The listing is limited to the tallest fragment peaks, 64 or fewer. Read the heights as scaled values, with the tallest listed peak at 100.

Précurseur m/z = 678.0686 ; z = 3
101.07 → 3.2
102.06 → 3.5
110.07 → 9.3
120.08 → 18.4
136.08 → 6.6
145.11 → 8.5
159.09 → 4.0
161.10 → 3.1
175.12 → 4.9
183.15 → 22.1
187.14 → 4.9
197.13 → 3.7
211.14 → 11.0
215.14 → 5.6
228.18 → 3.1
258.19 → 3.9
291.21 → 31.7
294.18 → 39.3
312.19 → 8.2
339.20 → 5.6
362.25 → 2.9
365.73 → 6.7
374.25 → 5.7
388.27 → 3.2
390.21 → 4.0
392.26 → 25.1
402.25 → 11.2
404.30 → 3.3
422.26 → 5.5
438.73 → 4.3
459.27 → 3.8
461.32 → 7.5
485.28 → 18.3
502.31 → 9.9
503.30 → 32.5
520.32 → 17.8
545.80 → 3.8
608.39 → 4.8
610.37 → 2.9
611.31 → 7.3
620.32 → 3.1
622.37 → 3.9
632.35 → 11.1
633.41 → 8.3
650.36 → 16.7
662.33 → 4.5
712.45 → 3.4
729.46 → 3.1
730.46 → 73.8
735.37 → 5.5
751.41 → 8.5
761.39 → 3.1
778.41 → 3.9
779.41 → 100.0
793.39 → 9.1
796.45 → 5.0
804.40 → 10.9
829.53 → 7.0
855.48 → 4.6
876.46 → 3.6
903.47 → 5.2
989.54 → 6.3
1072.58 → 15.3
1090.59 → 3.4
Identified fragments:
imm. Q: 101.07
imm. E: 102.06
imm. F: 120.08
tag ion: 145.11
int. PL-CO: 183.15
int. LT-CO: 187.14
int. VP: 197.13
int. PL: 211.14
int. LT: 215.14
y1: 291.21
int. PLT-H2O: 294.18
int. PLT: 312.19
int. PIQ: 339.20
y5 2+: 365.73
a3: 374.25
y2: 392.26
b3: 402.25
b4-H2O: 485.28
y3-H2O: 502.31
b4: 503.30
y3: 520.32
a5: 622.37
b5-H2O: 632.35
y4: 633.41
b5: 650.36
y5-H2O: 712.45
y5: 730.46
a6: 751.41
b6-H2O: 761.39
b6: 779.41
y6: 829.53
b7: 876.46
b8: 989.54
b9-H2O: 1072.58
b9: 1090.59
Peptide matches:
1. (itraq4)-GSLTFEPLTLVPIQTK(itraq4), 0.99
Elemental formula: C89[13C]6H158N20[15N]2O26 | Share of listed intensity explained: 80% | Protein: Xaa-Pro aminopeptidase 1 (Xpnpep1, Q6P1B1) | Location: 555-570 | Precursor neutral mass: 2031.184 Da | Order not fixed by the main ion series: G1-L3

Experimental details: The analysed material came from Mus musculus. Recorded for this sample: material: sperm; itraq mix: Cmtm4 knockout and wild type. Digestion of the proteins employed trypsin. Instrument | Q Exactive.